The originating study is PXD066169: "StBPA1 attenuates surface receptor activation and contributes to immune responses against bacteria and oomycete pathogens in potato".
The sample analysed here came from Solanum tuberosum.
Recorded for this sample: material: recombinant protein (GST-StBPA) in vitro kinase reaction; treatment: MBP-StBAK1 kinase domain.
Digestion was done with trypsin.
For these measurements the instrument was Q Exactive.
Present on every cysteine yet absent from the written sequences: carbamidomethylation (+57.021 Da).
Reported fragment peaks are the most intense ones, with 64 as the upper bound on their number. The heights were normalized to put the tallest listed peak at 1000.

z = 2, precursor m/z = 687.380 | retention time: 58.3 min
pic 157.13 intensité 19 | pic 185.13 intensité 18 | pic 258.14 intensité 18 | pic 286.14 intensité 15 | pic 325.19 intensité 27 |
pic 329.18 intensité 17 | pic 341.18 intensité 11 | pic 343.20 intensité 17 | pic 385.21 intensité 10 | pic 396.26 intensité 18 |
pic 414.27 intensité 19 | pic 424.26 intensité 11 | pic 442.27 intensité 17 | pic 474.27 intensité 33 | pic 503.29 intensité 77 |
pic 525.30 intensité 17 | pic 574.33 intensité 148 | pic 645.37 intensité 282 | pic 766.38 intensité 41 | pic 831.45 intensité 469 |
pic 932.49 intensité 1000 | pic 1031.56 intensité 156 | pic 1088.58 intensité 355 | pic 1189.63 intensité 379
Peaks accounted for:
m/z 503.29: y5
m/z 574.33: y6 +A
m/z 645.37: y7 +A
m/z 831.45: y8 +W
m/z 932.49: y9 +T
m/z 1031.56: y10 +V
m/z 1088.58: y11 +G
m/z 1189.63: y12 +T
m/z 185.13: b2 +AL
m/z 343.20: b4 +TG
m/z 442.27: b5 +V
m/z 325.19: b4-H2O
m/z 424.26: b5-H2O
m/z 525.30: b6-H2O
m/z 157.13: a2
m/z 414.27: a5
m/z 258.14: internal TGV
m/z 329.18: internal GALS
Proposed sequence: ALTGVTWAAGALSR 99%
PTMs: none
Elemental formula: C61H100N18O18
Monoisotopic mass: 1372.7463 Da
Matched intensity: 96%
Cleavages seen: 8 of 13
Termini: one end was not made by the enzyme
Order not fixed by the main ion series: A1-L2, G10-R14